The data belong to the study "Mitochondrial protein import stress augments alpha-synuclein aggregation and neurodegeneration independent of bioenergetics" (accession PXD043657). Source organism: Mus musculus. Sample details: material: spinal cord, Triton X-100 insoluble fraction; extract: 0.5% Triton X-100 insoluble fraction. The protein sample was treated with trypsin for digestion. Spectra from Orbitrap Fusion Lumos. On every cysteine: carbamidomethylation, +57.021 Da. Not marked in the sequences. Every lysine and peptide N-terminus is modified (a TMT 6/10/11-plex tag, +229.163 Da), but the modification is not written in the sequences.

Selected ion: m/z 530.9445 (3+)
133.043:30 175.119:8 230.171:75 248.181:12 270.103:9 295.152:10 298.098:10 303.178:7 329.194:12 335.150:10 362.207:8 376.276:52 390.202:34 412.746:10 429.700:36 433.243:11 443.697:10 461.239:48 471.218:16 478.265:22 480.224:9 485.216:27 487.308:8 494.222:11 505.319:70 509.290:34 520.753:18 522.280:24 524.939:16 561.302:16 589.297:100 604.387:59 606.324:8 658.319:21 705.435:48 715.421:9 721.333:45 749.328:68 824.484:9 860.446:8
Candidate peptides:
#1 CAQCHTVEK | 99%
Modified residues: only the fixed ones | Formula: C60[13C]8H113N17[15N]2O20S2 | Calculated mass: 1589.8060 Da | Share of listed intensity explained: 75% | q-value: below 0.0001 | Residues the ladder does not order: none
What each peak is:
ion	m/z
imm(C(cam))	133.043
whole tag	230.171
int CH-CO	270.103
int CH	298.098
a(1)	362.207
y(1)	376.276
b(1)	390.202
y(5)-H2O++	412.746
a(2)	433.243
b(5)++	443.697
b(2)	461.239
b(6)-H2O++	485.216
y(2)-H2O	487.308
b(6)++	494.222
y(2)	505.319
prec-H2O+++	524.939
a(3)	561.302
b(3)	589.297
y(3)	604.387
y(4)	705.435
a(4)	721.333
b(4)	749.328
y(5)-H2O	824.484